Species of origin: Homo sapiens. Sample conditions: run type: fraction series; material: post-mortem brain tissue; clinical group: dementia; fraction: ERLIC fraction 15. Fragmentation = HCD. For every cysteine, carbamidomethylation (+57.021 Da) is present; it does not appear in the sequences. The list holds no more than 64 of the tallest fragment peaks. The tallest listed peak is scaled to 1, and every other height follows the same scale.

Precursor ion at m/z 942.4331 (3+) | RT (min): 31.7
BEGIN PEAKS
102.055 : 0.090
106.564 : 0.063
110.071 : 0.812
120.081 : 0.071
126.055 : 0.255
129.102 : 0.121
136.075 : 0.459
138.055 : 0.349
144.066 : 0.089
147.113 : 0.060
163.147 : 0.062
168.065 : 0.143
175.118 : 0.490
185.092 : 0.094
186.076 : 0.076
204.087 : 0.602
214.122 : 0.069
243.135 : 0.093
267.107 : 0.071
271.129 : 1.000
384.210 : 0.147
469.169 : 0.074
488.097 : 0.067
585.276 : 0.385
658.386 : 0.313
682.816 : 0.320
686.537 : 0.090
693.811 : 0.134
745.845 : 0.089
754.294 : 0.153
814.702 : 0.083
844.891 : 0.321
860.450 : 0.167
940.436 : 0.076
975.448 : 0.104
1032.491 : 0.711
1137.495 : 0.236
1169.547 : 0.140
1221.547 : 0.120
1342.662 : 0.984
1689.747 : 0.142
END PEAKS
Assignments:
| m/z | ion |
|---|---|
| 102.055 | imm(E) |
| 110.071 | imm(H) |
| 136.075 | imm(Y) |
| 144.066 | a(1) |
| 175.118 | y(1) |
| 243.135 | a(2) |
| 267.107 | int EH |
| 271.129 | b(2) |
| 384.210 | b(3) |
| 469.169 | int SDEH |
| 585.276 | y(10)++ |
| 658.386 | y(5) |
| 745.845 | y(13)++ |
| 844.891 | y(15)++ |
| 860.450 | y(7) |
| 1032.491 | y(9) |
| 1137.495 | b(10) |
| 1169.547 | y(10) |
| 1221.547 | y(22)++ |
Top candidate: [+42.0106]-EVISDEHGIDPTGTYHGDSDLQLER, very likely
Theoretical neutral mass: 2824.2788 Da
Matched intensity: 59%
Measured neutral mass: 2824.277 Da
Order taken from the database: E1-V2, S4-D10, P11-T12, G13-Y15, G17-D18, S19-D20, L21-E24